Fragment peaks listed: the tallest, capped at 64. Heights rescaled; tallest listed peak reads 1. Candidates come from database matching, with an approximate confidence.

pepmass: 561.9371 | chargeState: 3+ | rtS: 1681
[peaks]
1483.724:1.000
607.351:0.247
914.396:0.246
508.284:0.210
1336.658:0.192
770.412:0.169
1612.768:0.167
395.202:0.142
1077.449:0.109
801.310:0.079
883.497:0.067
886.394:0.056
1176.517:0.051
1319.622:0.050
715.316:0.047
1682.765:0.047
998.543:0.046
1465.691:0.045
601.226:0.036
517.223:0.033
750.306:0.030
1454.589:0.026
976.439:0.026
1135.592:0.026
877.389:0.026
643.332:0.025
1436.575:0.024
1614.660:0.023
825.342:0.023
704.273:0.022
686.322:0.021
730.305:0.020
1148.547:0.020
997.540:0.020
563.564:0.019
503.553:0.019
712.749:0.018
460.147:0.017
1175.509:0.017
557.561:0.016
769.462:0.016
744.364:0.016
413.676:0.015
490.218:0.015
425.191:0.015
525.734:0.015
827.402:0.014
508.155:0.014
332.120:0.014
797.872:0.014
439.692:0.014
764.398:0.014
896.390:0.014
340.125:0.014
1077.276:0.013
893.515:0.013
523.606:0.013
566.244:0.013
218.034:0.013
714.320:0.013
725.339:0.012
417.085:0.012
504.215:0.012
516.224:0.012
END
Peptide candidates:
1) AEFSDHNIYVIGYR [confident, 99%]
Modified residues: none
Formula: C77H110N20O23
Calculated mass: 1682.8053 Da
Error: -9.4 ppm
Matched intensity: 76%
Protein: Amine oxidase (PDIGIT_LOCUS8164, A0A9W4UI21)
Protein positions: 564-577
Protein's organism: Periconia digitata
Precursor neutral mass: 1682.789 Da
Annotation:
y3	395.202
y4	508.284
y5	607.351
y6	770.412
y7	883.497
y8	997.540
y11	1336.658
y12	1483.724
y13	1612.768
b7	801.310
b8	914.396
b9	1077.449
b10	1176.517
y11-NH3	1319.622
y12-H2O	1465.691
y13-H2O 2+	797.872
b8-H2O	896.390
a8	886.394
internal-SDH	340.125

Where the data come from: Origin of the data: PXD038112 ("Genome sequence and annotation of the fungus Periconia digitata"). Biological source: Periconia digitata. Experimental condition: strain: Y3 (CNCM I-4278); material: mycelium. Proteolysis was carried out with trypsin. MS used: timsTOF Pro.